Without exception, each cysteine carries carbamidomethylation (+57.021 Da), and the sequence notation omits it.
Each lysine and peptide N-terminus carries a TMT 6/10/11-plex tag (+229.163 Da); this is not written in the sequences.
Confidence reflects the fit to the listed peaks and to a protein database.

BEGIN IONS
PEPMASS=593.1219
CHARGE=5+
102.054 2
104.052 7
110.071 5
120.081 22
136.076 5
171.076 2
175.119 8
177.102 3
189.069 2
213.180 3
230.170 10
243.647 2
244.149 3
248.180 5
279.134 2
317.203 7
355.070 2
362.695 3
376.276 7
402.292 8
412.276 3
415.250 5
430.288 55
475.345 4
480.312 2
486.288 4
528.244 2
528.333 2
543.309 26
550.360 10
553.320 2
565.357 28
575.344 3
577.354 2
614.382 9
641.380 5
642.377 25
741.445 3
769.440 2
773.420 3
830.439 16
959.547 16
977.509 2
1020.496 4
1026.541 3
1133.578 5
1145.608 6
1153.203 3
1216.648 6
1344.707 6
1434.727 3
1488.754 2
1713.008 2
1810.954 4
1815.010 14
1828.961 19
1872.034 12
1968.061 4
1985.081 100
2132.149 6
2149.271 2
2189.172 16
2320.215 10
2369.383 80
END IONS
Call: GQAGVMGFP(+15.99)GP(+15.99)KGAAGEP(+15.99)GKAGER
Assignment confidence: 0.75
Runners-up: other (0.25)
Measured neutral mass: 2960.573 Da
Peak labels: 102.054 = Imm-E, 104.052 = Imm-M, 120.081 = Imm-F, 171.076 = int P(+15.99)G, 175.119 = y_1, 189.069 = int MG, 230.170 = tag ion, 415.250 = b_2, 486.288 = b_3, 528.333 = int GP(+15.99)K, 543.309 = b_4, 614.382 = a_5, 641.380 = int P(+15.99)GP(+15.99)K, 642.377 = b_5, 769.440 = int P(+15.99)GP(+15.99)KGA, 773.420 = b_6, 830.439 = b_7, 959.547 = y_7, 977.509 = b_8, 1145.608 = y_9, 1216.648 = y_10, 1344.707 = y_12, 1815.010 = y_14, 1872.034 = y_15, 1968.061 = y_16-17, 1985.081 = y_16, 2132.149 = y_17, 2189.172 = y_18, 2320.215 = y_19

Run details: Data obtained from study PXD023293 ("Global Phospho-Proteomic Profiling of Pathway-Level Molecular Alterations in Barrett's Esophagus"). The sample comes from Homo sapiens. Experimental condition: material: esophageal biopsy; multiplexed: Barrett's esophagus, paired adjacent normal and non-Barrett's control biopsies. Proteins were digested with trypsin. Acquired on Q Exactive HF-X. Note that fragments of known charge are reported as if singly charged.